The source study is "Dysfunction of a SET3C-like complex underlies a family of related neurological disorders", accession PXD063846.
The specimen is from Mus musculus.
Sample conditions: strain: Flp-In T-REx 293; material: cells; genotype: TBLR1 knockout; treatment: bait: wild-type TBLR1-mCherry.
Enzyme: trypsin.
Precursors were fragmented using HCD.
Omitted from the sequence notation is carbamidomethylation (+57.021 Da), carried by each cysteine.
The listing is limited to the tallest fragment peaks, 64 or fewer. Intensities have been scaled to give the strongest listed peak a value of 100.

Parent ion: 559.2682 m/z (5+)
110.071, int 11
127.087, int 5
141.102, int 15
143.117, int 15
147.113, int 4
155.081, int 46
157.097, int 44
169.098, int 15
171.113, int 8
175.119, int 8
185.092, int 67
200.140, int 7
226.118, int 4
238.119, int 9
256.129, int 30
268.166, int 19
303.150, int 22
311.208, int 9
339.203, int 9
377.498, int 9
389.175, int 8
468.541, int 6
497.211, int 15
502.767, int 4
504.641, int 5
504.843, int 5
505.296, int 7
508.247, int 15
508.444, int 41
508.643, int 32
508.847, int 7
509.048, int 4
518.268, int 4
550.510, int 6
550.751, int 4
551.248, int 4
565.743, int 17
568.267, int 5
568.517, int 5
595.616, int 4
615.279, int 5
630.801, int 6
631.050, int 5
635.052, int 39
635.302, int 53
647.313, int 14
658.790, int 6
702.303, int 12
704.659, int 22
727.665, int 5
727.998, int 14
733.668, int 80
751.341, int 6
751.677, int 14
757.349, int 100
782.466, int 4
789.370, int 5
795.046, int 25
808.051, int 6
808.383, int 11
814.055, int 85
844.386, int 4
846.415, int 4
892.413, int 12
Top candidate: SPAPGLASGDRPPSVSSVHSEGDCNRR (prob. 99%)
PTMs: only the fixed ones; Molecular formula: C112H182N40O42S; Monoisotopic mass: 2791.3056 Da; Precursor mass error: -0.4 ppm; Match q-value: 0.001; Protein match: Nuclear receptor corepressor 2 (Ncor2, Q9WU42); Location: 2371-2397; Organism: Mus musculus; Measured neutral mass: 2791.305 Da; Residues whose order the peaks leave open: S1-P2, G9-D10, P12-V15, S20-E21, G22-D23, C24-R26
Marked peaks: y1 (175.12), y4++ (303.15), y6++ (389.18), y8++ (497.21), y9++ (565.74), y9+++ (377.50), y10++ (615.28), y11++ (658.79), y12++ (702.30), y12+++ (468.54), y16++ (892.41), y17+++ (647.31), y19+++ (704.66), y20+++ (733.67), y21+++ (757.35), y22+++ (795.05), y23+++ (814.06), y24^5 (508.25), b2 (185.09), b3 (256.13), b3-H2O (238.12), a2 (157.10), int(PG-CO) (127.09), int(PA-CO) (141.10), int(GL-CO) (143.12), int(PG) (155.08), int(PA) (169.10), int(GL) (171.11), int(APG) (226.12), int(PGL) (268.17), int(APGL) (339.20), Imm-H (110.07), y24^5 isotope (508.44), y24^5 2nd isotope (508.64), y24^5 3rd isotope (508.85)